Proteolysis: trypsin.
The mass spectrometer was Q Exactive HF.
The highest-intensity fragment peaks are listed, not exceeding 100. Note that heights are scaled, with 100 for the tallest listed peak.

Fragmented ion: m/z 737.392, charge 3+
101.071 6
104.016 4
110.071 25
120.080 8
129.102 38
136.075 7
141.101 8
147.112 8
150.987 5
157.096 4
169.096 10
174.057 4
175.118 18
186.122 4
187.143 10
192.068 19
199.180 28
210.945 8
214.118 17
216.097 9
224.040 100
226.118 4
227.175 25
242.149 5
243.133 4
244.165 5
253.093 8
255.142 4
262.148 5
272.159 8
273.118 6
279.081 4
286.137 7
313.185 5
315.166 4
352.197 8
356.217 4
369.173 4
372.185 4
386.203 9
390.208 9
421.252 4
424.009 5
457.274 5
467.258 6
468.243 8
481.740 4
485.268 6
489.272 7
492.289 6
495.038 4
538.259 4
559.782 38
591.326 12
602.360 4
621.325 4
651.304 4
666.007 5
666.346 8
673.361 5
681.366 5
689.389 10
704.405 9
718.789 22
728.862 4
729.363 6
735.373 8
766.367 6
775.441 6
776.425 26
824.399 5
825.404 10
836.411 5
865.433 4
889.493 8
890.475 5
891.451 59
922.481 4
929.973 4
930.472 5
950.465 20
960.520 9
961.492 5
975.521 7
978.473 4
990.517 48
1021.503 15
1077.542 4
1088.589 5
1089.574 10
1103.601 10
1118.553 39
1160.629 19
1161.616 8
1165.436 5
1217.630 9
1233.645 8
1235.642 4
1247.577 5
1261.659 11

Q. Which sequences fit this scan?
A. TIHDAVEVKQEANALTFAPR [high]

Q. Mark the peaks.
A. 110.071 immonium H, 175.118 y1, 591.326 y5, 1089.574 y10, 187.143 a2, 960.520 y9, 704.405 y6, 1217.630 y11, 889.493 y8, 666.346 y18³⁺ 13C, 120.080 immonium F, 352.197 b3, 975.521 b9-H2O, 775.441 y7, 766.367 b7, 101.071 immonium Q, 961.492 b18-NH3²⁺, 930.472 y17²⁺ 13C, 673.361 y12²⁺, 666.007 y18³⁺, 865.433 b8, 929.973 y17²⁺, 255.142 y2-NH3, 538.259 b5